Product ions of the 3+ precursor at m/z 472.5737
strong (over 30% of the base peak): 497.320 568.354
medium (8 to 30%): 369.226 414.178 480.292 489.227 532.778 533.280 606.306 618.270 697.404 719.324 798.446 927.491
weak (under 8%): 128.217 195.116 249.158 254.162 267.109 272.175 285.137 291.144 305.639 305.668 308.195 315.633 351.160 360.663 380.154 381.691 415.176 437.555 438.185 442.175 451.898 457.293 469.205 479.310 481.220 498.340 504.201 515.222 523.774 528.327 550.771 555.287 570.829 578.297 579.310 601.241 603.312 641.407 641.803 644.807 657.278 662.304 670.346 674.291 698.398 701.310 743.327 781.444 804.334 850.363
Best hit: [Carbamidomethyl]-FFHETEAPRPK (fairly confident, 90%)
Mods: carbamidomethylation on the N-terminus
Formula: C65H94N18O18
Error: -0.1 ppm
Explained intensity: 66%
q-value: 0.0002
Precursor neutral mass: 1414.699 Da
Residues whose order the peaks leave open: P8-K11
Peaks accounted for: y4 at 497.320, y5 at 568.354, y6 at 697.404, y7 at 798.446, y8 at 927.491, y9(2+) at 532.778, y10(2+) at 606.306, b3 at 489.227, b4 at 618.270, b5 at 719.324, y4-H2O at 479.310, y4-NH3 at 480.292, y9-H2O(2+) at 523.774, b5-H2O at 701.310, b5-H2O(2+) at 351.160, PR internal at 254.162, HE internal at 267.109, FH internal at 285.137, FHE internal at 414.178, FHET internal at 515.222, y9(2+) iso1 at 533.280

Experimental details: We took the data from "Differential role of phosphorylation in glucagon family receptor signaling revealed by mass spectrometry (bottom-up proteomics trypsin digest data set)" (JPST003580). The sample material stems from Homo sapiens. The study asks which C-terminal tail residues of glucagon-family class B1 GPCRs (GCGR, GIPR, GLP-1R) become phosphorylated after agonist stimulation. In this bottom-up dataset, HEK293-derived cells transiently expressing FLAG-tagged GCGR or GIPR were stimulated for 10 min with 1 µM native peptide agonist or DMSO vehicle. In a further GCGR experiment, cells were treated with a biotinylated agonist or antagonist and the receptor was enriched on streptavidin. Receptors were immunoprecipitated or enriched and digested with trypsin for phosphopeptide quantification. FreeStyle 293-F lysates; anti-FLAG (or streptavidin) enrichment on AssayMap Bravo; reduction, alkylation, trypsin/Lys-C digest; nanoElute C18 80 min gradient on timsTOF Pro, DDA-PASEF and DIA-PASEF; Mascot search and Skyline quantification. Recorded for this sample: strain: FreeStyle 293-F; material: cells; treatment: vehicle (DMSO); time: 10 min. Digestion enzyme: trypsin.